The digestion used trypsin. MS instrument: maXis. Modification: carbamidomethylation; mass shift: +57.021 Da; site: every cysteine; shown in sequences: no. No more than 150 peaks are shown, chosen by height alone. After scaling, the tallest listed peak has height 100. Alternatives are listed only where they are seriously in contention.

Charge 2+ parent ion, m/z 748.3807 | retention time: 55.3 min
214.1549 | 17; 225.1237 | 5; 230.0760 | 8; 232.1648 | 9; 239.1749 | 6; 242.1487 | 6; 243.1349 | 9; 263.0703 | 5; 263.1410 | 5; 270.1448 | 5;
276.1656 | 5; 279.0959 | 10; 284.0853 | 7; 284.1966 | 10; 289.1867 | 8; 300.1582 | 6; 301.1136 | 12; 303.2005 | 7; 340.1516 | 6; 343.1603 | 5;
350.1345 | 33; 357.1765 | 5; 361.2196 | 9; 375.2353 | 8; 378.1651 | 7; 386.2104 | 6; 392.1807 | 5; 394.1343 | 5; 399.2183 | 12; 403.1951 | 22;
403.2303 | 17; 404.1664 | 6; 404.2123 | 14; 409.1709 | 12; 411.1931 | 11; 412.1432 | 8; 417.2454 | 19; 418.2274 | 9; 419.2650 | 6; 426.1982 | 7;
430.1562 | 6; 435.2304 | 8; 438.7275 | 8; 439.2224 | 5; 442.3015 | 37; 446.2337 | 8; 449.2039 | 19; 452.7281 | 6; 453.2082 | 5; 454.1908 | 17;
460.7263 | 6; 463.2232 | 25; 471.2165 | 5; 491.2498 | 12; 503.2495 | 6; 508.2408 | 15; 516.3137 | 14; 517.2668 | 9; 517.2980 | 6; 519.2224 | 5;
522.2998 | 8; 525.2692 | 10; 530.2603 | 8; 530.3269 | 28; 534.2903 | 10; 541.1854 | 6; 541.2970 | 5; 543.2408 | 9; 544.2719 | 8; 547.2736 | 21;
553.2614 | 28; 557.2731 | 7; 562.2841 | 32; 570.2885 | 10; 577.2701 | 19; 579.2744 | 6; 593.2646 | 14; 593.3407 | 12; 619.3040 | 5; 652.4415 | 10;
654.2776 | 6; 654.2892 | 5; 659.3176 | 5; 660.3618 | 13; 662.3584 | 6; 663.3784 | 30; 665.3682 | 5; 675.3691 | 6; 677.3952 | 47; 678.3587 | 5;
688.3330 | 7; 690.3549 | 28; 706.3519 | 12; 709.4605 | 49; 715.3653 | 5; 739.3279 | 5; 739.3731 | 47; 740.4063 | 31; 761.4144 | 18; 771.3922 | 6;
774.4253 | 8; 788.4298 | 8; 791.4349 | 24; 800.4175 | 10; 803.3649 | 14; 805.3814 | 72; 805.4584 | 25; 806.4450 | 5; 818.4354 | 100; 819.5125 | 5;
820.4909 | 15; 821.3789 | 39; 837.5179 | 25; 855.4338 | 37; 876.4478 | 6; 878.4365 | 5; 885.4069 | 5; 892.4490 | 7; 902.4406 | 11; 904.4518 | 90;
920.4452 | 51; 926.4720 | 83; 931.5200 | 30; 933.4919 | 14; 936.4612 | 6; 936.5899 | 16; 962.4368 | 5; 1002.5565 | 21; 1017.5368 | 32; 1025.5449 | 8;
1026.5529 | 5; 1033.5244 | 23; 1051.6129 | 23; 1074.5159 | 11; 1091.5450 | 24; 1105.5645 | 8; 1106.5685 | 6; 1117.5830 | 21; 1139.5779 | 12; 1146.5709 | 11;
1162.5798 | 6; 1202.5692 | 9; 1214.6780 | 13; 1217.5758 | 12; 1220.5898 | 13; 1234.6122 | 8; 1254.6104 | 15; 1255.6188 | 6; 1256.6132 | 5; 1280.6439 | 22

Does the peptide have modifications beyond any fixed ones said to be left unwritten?
No, none.

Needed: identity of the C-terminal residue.
R, arginine.

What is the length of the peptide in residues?
Its length is 13 residues.

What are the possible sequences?
QIDNVADFAFVTR
Estimated probability: 99%
Runners-up: none close

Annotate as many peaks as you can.
214.1549 a2+
225.1237 b2-NH3+
242.1487 b2+
276.1656 y2+
340.1516 b3-NH3+
357.1765 b3+
375.2353 y3+
453.2082 b4-H2O+
454.1908 b4-NH3+
471.2165 b4+
522.2998 y4+
553.2614 b5-NH3+
570.2885 b5+
593.3407 y5+
739.3279 b7-NH3+
739.3731 precursor-H2O++
740.4063 y6+
855.4338 y7+
885.4069 b8-H2O+
926.4720 y8+
1025.5449 y9+
1026.5529 y9+ 13C
1139.5779 y10+
1202.5692 b11-H2O+
1220.5898 b11+
1254.6104 y11+
1255.6188 y11+ 13C
1256.6132 y11+ 13C2
Likely interfering peptide: IVYDAIGTLADSVR, 2+, precursor 746.90. Ions: y3+ 361.2196, b4+ 491.2498, b5+ 562.2841, b6+ 675.3691, y7+ 761.4144, y8+ 818.4354, y9+ 931.5200, y10+ 1002.5565, y11+ 1117.5830, y12+ 1280.6439